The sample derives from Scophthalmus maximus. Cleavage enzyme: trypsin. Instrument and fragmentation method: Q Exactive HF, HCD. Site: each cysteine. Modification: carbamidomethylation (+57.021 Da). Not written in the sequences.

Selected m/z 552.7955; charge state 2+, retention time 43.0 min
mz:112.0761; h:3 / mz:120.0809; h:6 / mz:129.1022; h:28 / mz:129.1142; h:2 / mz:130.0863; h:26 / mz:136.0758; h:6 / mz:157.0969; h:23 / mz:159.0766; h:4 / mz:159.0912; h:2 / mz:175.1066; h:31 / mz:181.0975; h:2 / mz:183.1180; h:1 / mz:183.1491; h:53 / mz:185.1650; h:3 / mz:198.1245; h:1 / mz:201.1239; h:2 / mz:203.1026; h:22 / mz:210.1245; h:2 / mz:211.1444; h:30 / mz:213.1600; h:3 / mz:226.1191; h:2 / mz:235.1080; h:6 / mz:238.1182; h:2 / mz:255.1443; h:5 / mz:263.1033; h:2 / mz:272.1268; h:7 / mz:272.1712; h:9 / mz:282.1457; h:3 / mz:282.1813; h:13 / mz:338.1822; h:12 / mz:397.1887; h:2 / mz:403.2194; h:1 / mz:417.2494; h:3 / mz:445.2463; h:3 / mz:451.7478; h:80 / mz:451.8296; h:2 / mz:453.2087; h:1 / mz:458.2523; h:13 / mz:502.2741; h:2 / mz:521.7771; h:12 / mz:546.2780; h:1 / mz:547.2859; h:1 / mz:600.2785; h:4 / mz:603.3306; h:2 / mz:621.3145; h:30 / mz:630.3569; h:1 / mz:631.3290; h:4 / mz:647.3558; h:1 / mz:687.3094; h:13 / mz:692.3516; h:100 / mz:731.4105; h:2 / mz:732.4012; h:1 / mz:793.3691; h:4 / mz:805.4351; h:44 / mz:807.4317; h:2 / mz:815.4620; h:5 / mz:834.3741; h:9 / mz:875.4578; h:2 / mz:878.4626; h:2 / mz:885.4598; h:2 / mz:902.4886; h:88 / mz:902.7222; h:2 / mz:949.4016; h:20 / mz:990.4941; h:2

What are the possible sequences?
{"TTPLAYWPR": "99%"}

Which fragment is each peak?
y2 (272.1712), y3 (458.2523), y4 (621.3145), y5 (692.3516), y6 (805.4351), y6^2 (403.2194), y7 (902.4886), y7^2 (451.7478), y8^2 (502.2741), b2 (203.1026), y2-NH3 (255.1443), y7-NH3 (885.4598), b3-H2O (282.1457), a2 (175.1066), int(PL-CO) (183.1491), int(PL) (211.1444), int(AY) (235.1080), int(PLA) (282.1813), int(PLAY) (445.2463), R immonium (129.1142), Y immonium (136.0758), W immonium (159.0912)

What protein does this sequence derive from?
Carboxylic ester hydrolase (F2P81_015730, A0A6A4SF51), residues 492 to 500 (other genes whose proteins hold it: 2).

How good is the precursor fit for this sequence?
Since the calculated m/z is 552.7955, the error works out to +0.1 ppm.

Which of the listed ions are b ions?
b2.